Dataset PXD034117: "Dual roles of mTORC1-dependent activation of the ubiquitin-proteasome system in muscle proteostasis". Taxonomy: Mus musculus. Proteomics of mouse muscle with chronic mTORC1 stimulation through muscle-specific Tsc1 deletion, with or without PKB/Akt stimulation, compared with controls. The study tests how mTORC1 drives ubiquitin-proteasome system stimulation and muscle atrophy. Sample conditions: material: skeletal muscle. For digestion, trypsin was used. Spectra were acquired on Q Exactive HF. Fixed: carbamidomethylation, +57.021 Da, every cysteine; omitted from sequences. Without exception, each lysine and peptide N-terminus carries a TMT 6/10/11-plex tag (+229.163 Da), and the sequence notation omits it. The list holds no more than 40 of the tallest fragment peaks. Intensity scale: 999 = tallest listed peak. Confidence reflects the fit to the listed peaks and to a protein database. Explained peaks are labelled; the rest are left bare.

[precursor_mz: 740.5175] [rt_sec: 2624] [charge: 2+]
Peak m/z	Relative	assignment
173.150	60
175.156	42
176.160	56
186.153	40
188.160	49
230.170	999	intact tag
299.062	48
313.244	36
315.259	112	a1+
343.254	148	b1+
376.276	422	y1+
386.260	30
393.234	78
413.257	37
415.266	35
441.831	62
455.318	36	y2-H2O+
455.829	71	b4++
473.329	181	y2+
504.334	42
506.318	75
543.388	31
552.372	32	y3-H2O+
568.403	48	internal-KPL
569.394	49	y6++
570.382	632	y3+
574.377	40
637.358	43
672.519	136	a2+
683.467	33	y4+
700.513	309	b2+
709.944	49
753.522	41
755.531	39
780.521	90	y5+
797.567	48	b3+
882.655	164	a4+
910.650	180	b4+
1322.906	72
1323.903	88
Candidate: LKPLPPK (prob. 0.99)
Mods: only the fixed ones
Chemical formula: C63[13C]12H129N12[15N]3O14
Cleavages seen: 6 of 6
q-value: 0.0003
From protein: Titin (Ttn, A2ASS6)
Position in protein: 10705-10711
Species: Mus musculus
Neutral mass: 1479.020 Da
Stretches of unproven order: none